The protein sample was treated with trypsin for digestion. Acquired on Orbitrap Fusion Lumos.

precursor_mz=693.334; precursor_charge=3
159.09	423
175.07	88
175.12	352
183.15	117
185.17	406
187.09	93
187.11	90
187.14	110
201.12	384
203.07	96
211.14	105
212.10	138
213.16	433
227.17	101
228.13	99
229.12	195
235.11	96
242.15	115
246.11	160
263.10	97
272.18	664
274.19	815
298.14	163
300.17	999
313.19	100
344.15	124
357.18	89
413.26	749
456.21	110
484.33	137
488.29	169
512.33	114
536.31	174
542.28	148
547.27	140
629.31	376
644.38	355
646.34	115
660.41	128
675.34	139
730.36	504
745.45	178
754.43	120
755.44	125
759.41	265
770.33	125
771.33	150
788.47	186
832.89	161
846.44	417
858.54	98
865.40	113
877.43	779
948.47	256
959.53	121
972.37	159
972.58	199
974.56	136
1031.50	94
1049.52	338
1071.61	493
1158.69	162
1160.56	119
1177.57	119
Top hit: SGTIDANELQTAFTSFGYR
Reliability: 99%
Mods: none
Elemental formula: C91H136N24O32
Calculated monoisotopic mass: 2076.9752 Da
Bonds covered: 9 of 18
Observed mass: 2076.980 Da
Marked peaks:
175.12,y1
246.11,b3
357.18,NEL internal
456.21,b5-H2O
542.28,y4
629.31,y5
730.36,y6
770.33,b8-H2O
771.33,b8-NH3
877.43,y7
948.47,y8
1031.50,y9-H2O
1049.52,y9
1160.56,y10-NH3
1177.57,y10